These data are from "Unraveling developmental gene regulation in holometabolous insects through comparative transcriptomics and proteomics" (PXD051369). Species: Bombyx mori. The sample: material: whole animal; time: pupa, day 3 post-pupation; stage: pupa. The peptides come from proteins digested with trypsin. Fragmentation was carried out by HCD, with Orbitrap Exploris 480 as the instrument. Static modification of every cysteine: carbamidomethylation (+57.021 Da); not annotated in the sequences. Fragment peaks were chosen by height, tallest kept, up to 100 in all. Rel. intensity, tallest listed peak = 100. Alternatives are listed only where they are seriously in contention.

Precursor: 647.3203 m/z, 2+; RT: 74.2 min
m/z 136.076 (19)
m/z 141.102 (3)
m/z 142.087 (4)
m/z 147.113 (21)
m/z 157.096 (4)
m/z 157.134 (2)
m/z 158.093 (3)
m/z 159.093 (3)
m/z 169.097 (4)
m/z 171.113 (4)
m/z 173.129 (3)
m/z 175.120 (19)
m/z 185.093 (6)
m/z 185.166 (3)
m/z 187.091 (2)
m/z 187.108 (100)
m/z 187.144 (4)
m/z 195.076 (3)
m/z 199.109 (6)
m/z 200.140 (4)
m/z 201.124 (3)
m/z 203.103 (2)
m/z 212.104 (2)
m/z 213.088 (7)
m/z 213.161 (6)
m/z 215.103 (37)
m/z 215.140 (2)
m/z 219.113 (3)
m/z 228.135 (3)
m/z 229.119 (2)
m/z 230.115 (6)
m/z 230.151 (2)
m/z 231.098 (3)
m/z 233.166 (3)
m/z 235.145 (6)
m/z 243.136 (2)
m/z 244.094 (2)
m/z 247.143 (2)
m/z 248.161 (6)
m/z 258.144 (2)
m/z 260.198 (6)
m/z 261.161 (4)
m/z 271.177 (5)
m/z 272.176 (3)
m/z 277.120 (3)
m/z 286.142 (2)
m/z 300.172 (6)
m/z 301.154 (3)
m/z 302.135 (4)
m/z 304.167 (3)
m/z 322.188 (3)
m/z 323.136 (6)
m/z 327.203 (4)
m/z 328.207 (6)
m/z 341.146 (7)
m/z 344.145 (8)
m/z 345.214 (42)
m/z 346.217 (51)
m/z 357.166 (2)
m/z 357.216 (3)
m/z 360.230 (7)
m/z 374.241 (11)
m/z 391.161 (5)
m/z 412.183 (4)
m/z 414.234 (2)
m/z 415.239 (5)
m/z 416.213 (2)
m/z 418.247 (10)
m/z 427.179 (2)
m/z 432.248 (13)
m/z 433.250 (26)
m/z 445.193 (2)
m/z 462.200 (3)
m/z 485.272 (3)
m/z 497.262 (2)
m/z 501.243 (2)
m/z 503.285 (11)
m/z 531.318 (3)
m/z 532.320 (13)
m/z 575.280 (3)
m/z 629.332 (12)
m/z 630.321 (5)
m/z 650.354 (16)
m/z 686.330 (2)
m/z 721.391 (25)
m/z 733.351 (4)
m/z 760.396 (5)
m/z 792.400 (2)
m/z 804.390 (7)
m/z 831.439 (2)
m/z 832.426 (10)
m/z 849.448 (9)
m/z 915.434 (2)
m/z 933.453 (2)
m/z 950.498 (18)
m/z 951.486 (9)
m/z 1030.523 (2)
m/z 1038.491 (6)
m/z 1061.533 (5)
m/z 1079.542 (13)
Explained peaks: y1 +K at 147.113; y2 +L at 260.198; y3 +N at 374.241; y4 +E at 503.285; y5 +F at 650.354; y6 +A at 721.391; y7 +Q at 849.448; y8 +T at 950.498; y9 +E at 1079.542; b2 +DV at 215.103; b3 +E at 344.145; b4 +T at 445.193; y3-NH3 at 357.216; y4-H2O at 485.272; y7-H2O at 831.439; y7-NH3 at 832.426; y9-H2O at 1061.533; b4-H2O at 427.179; a2 at 187.108; internal TQA at 301.154; internal FEN at 391.161; internal AFEN at 462.200
Ranking:
  DVETQAFENLK (very strong)
Mods: none
Formula: C56H88N14O21
Monoisotopic mass: 1292.6248 Da
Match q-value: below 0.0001
Source protein: Lysosomal thiol reductase IP30 (692888, A0A8R2G8H0)
Position in protein: 219-229
Observed mass: 1292.626 Da
Order not fixed by the main ion series: D1-V2